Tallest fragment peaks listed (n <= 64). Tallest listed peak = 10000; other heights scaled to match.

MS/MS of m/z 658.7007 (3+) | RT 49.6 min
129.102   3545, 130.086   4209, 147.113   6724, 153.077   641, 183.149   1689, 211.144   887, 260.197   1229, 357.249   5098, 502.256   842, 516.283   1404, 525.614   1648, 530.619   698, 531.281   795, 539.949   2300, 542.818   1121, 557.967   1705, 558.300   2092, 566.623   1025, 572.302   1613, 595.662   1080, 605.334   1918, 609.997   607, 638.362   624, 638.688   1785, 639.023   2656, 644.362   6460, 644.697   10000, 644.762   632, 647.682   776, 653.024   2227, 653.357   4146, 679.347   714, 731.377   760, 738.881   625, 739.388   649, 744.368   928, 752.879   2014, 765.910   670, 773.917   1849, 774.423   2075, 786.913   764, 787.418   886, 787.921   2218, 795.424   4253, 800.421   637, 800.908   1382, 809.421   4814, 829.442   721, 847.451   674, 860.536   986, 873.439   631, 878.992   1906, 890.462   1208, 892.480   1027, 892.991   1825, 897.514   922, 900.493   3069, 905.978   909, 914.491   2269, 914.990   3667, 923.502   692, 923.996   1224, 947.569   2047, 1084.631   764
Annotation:
| m/z | ion |
|---|---|
| 147.113 | y1 |
| 260.197 | y2 |
| 357.249 | y3 |
| 860.536 | y7 |
| 947.569 | y8 |
| 1084.631 | y9 |
| 542.818 | y9(2+) |
| 897.514 | y17(2+) |
| 890.462 | b9 |
| 679.347 | b13(2+) |
| 752.879 | b14(2+) |
| 809.421 | b15(2+) |
| 914.491 | b17(2+) |
| 129.102 | y1-18 |
| 130.086 | y1-17 |
| 873.439 | b9-17 |
| 744.368 | b14-17(2+) |
| 800.421 | b15-18(2+) |
| 800.908 | b15-17(2+) |
| 905.978 | b17-17(2+) |
| 153.077 | a1 |
| 653.024 | prec-17(3+) |
| 653.357 | prec-17(3+) 13C |
| 914.990 | b17(2+) 13C |
Best hit: [Carbamyl]-HGRPGIGATHSSRFIPLK
Match probability: 30%
Competing matches: none
Precursor neutral mass: 1973.080 Da

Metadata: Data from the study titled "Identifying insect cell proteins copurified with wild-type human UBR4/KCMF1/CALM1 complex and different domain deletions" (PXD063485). The sample is from Trichoplusia ni. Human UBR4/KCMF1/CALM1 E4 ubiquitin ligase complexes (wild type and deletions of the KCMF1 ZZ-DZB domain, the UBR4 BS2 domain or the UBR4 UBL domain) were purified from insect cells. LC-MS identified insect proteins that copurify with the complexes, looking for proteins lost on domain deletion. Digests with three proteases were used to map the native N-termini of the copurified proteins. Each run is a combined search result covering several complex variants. Experimental condition: strain: High Five cells; material: purified recombinant human UBR4/KCMF1/CALM1 complex with copurified insect proteins; extract: HisTrap affinity and size-exclusion purification. Proteins were subjected to digestion with trypsin. MS/MS on Orbitrap Exploris 480, fragmentation by HCD.